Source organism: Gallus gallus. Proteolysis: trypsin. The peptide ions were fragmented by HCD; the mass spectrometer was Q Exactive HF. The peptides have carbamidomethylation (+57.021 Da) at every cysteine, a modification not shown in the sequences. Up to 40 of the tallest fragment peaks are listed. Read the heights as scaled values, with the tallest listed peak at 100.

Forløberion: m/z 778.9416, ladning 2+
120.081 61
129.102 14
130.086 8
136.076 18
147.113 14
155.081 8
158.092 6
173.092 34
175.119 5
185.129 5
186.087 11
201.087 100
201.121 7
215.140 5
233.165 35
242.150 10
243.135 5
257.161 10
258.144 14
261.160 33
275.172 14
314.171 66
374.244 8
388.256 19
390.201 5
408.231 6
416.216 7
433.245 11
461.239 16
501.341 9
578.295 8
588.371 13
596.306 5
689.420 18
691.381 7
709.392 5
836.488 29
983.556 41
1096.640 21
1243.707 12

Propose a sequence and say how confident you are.
AELFLFFTSLLQK, probability 99%

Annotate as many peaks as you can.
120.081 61 immonium F
129.102 14 y1-H2O
130.086 8 y1-NH3
136.076 18 ?
147.113 14 y1
155.081 8 ?
158.092 6 ?
173.092 34 a2
175.119 5 ?
185.129 5 ?
186.087 11 ?
201.087 100 b2
201.121 7 ?
215.140 5 int. EL-CO
233.165 35 int. LF-CO
242.150 10 int. LQ
243.135 5 int. EL
257.161 10 y2-H2O
258.144 14 y2-NH3
261.160 33 int. LF
275.172 14 y2
314.171 66 b3
374.244 8 int. LFL
388.256 19 y3
390.201 5 int. ELF
408.231 6 int. FLF
416.216 7 ?
433.245 11 a4
461.239 16 b4
501.341 9 y4
578.295 8 ?
588.371 13 y5
596.306 5 ?
689.420 18 y6
691.381 7 ?
709.392 5 ?
836.488 29 y7
983.556 41 y8
1096.640 21 y9
1243.707 12 y10

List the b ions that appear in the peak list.
b2, b3 and b4.

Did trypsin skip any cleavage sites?
None present.

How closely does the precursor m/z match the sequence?
By calculation the m/z is 778.9398, which means an error of +2.3 ppm.

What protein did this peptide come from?
Cytochrome P450, family 2, subfamily J, polypeptide 23 (CYP2J23, A0A8V1A746), residues 446 to 458; it is shared, with other genes numbering 1.